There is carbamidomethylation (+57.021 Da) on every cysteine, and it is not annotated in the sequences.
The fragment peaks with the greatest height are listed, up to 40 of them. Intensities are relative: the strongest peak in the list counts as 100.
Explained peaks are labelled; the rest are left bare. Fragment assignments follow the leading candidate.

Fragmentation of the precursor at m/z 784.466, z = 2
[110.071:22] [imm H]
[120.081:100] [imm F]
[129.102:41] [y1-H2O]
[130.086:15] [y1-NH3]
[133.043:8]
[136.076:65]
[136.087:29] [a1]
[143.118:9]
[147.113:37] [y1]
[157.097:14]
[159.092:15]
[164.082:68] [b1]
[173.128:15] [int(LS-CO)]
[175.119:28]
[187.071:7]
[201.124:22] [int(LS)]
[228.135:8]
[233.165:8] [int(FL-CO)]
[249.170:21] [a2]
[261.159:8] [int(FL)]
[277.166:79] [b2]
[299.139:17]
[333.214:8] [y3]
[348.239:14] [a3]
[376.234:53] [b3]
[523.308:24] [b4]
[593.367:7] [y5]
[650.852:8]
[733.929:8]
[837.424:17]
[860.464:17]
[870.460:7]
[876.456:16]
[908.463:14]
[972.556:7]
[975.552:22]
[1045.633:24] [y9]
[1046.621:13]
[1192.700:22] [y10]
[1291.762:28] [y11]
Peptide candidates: {"[+26.0157]-HLVFPLLEFLSVK": "fairly confident, 85%", "something else": "doubtful, 15%"}
Mods: an acetaldehyde adduct on the N-terminus
Monoisotopic mass: 1566.9174 Da
Matched intensity: 68%
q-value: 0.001
Organism: Homo sapiens
Neutral mass: 1566.917 Da

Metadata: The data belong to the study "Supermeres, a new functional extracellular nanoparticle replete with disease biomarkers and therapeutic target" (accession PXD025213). Derived from Homo sapiens. Ultracentrifugation and iodixanol gradient isolation, RIPA lysis, SDS-PAGE gel run-in, in-gel trypsin digestion, C18 nanoLC 180 min gradient, Q Exactive Plus data-dependent MS/MS. Cleavage enzyme: trypsin. Instrument used: Q Exactive Plus. Fragmentation used: HCD.